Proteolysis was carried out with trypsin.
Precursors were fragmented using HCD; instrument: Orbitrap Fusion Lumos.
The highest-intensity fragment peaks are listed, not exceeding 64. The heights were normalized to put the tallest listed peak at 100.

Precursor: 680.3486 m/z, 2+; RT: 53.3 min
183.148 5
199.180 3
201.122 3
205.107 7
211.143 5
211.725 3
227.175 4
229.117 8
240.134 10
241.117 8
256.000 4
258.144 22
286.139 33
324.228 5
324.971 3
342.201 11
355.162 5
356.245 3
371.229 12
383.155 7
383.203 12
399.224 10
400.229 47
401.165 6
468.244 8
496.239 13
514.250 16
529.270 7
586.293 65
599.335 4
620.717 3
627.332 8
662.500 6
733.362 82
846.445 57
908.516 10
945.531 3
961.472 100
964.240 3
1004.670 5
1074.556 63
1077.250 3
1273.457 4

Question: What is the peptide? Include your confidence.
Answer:
1. N[Deamidated]GILDLFGEPQR, probability 0.98

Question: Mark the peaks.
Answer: 400.229 y3; 529.270 y4; 586.293 y5; 733.362 y6; 846.445 y7; 961.472 y8; 1074.556 y9; 286.139 b3; 399.224 b4; 514.250 b5; 627.332 b6; 383.203 y3-NH3; 496.239 b5-H2O; 258.144 a3; 371.229 a4; 599.335 a6; 199.180 IL-CO internal; 201.122 LD-CO internal; 227.175 IL internal; 229.117 LD internal; 342.201 ILD internal; 355.162 EPQ internal

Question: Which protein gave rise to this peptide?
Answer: Cholesterol oxidase (CTHT_0027980, G0S7F7, Chaetomium thermophilum), residues 692 to 703.